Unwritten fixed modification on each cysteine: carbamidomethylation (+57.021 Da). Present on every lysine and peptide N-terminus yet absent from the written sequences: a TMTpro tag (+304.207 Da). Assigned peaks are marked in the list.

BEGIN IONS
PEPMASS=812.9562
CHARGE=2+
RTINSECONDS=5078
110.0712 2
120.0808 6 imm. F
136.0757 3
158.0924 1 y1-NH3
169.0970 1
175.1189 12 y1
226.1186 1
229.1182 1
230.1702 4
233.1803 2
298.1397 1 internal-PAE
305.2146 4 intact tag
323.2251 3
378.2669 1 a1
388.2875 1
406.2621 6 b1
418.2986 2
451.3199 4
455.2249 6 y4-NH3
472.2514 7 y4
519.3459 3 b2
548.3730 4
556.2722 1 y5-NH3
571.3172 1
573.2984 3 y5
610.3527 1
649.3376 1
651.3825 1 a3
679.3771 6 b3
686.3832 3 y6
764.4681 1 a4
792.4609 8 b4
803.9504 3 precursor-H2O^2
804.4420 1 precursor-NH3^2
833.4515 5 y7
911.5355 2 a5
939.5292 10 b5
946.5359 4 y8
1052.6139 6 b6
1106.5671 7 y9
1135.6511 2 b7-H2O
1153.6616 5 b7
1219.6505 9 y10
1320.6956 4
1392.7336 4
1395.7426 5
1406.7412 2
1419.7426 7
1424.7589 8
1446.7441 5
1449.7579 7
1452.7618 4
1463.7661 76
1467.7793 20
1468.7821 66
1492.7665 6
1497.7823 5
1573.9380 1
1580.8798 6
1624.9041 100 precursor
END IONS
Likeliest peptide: TLCLFLTPAER
Certainty: high, 99%
Modifications: only the fixed ones
Molecular formula: C67[13C]7H122N16[15N]2O20S
Explained intensity: 46%
Bond coverage: 8 of 10
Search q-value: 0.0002
Neutral mass: 1623.898 Da

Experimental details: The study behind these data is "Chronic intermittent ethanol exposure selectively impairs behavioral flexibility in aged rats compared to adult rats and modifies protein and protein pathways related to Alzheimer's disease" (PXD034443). Organism of origin: Rattus norvegicus. The protease used was trypsin. Instrument for these spectra: Q Exactive HF.